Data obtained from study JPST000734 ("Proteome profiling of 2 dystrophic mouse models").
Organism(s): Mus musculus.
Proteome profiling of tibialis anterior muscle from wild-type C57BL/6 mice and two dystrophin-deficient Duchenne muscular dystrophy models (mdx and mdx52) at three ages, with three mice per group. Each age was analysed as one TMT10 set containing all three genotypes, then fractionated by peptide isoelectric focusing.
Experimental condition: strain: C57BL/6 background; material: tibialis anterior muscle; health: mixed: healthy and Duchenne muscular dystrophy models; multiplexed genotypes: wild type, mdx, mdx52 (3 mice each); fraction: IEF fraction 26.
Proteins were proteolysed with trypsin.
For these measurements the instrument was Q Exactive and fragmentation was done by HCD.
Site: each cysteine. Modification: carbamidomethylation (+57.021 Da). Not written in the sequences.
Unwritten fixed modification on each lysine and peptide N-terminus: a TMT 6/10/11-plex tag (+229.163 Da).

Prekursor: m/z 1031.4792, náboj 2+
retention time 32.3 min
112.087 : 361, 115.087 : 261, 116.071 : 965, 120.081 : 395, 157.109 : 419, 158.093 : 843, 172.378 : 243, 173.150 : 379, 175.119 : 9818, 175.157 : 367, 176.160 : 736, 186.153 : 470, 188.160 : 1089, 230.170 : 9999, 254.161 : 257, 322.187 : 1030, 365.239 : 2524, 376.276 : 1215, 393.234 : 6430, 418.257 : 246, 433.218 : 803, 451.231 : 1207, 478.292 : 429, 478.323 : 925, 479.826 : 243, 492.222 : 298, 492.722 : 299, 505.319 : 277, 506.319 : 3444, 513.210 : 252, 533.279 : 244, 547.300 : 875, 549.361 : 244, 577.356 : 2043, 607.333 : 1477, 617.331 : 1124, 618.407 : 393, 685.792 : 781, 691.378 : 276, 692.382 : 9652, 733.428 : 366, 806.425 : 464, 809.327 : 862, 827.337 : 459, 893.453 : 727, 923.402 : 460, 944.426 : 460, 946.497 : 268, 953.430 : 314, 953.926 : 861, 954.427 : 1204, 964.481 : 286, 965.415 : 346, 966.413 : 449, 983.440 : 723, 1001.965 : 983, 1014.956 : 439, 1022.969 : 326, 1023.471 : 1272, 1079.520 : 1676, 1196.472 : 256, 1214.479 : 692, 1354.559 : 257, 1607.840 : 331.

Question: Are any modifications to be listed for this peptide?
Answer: No reportable modification.

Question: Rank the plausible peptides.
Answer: YLADGGSADTCDEFRR
How sure: firm

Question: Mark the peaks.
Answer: 112.09 = imm R-NH3 | 120.08 = imm F | 157.11 = y1-H2O | 158.09 = y1-NH3 | 175.12 = y1 | 230.17 = tag ion | 365.24 = a1 | 393.23 = b1 | 433.22 = internal-EFR | 478.29 = y3 | 478.32 = a2 | 506.32 = b2 | 549.36 = a3 | 577.36 = b3 | 607.33 = y4 | 685.79 = y12²⁺ | 692.38 = b4 | 806.43 = b6 | 893.45 = b7 | 944.43 = b15²⁺ | 966.41 = y7-NH3 | 983.44 = y7 | 1022.97 = prec-NH3²⁺ | 1079.52 = b9